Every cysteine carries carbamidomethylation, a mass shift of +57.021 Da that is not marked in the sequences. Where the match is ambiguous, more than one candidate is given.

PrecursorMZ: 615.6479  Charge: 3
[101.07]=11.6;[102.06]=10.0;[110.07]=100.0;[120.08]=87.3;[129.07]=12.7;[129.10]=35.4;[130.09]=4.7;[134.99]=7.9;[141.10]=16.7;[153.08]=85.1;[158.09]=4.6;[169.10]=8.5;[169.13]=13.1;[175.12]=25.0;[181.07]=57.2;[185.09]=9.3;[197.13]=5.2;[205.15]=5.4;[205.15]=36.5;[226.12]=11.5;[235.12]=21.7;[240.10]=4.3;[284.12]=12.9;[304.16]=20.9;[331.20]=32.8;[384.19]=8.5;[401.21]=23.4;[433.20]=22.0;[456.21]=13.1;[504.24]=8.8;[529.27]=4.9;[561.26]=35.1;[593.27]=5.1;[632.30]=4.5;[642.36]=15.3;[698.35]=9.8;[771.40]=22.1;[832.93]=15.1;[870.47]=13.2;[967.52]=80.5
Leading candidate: [Carbamyl]-HPSVGDNKPVELQPER
Match probability: 99%
PTMs: carbamylation on the N-terminus; Formula: C78H125N25O27; Monoisotopic mass: 1843.9177 Da; Precursor error: +2.3 ppm; Bond coverage: 9 of 15
Marked peaks: Imm-Q = 101.07, Imm-E = 102.06, Imm-H = 110.07, a1 = 153.08, y1-NH3 = 158.09, PV-CO internal = 169.13, y1 = 175.12, b1 = 181.07, PS internal = 185.09, PV internal = 197.13, QP internal = 226.12, y2 = 304.16, y3-NH3 = 384.19, y3 = 401.21, PSVGD internal = 456.21, y4 = 529.27, y5 = 642.36, y6 = 771.40, y15^2 = 832.93, y7 = 870.47, y8 = 967.52

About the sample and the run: The sample was sourced from Homo sapiens. Conditions of this sample: strain: U2OS; material: cells; method: Q Exactive HF; fraction: F1. Digestion enzyme: trypsin. Frag. method: HCD.